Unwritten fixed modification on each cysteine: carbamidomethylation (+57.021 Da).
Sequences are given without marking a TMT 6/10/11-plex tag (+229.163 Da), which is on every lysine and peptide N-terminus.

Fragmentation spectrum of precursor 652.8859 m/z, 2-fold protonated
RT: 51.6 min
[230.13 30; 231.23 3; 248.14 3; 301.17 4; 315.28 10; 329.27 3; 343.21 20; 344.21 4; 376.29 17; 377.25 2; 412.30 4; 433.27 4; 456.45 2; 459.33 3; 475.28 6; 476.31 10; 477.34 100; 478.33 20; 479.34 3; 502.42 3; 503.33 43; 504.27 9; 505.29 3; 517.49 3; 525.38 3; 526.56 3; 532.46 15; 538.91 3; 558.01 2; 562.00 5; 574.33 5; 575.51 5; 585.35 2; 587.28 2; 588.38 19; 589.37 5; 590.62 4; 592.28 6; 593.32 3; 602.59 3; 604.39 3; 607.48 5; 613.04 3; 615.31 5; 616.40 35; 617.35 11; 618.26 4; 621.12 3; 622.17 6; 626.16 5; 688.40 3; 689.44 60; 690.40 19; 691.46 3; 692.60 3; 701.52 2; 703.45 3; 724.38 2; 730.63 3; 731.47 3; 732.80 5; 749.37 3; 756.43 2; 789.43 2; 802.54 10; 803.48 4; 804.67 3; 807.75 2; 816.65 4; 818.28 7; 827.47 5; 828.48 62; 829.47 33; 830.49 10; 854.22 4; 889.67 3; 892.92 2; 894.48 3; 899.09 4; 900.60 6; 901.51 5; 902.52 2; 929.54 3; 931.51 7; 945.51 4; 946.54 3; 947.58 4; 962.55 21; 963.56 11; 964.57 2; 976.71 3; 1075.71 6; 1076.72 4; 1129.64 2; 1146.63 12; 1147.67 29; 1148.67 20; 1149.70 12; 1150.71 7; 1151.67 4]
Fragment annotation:
- 315.28: a1
- 343.21: b1
- 376.29: y1
- 377.25: y1 M+1
- 459.33: y2-H2O
- 475.28: a2
- 477.34: y2
- 478.33: y2 M+1
- 503.33: b2
- 504.27: b2 M+1
- 574.33: y3-H2O
- 588.38: a3
- 592.28: y3
- 593.32: y3 M+1
- 616.40: b3
- 617.35: b3 M+1
- 689.44: y4
- 690.40: y4 M+1
- 802.54: y5
- 803.48: y5 M+1
- 828.48: b5
- 829.47: b5 M+1
- 929.54: b6
- 945.51: y6-NH3
- 946.54: y6-NH3 M+1
- 962.55: y6
- 963.56: y6 M+1
First choice: ICLPDTK (high)
Modified residues: only the fixed ones
Error: -0.2 ppm
Source protein: Flavin-containing monooxygenase (PECAL_2P16160, A0A8J2SBC1)
Location: 505-511
Taxon: Pelagomonas calceolata
Neutral mass: 1303.757 Da
Residues whose order the peaks leave open: none

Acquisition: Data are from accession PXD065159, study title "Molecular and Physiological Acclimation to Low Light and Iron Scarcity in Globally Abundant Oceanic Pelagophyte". Sample: Pelagomonas calceolata. Sample details: strain: CCMP1756; material: cells; medium: Aquil synthetic seawater; mixed conditions: iron replete, deplete and resupply at high and low light, day and night, plus pooled reference; fraction: 4. The digest was prepared with trypsin. The fragmentation method was CID, and the measurements were made on LTQ Orbitrap Velos. Fragments were measured at unit resolution, so match them within 0.5 m/z.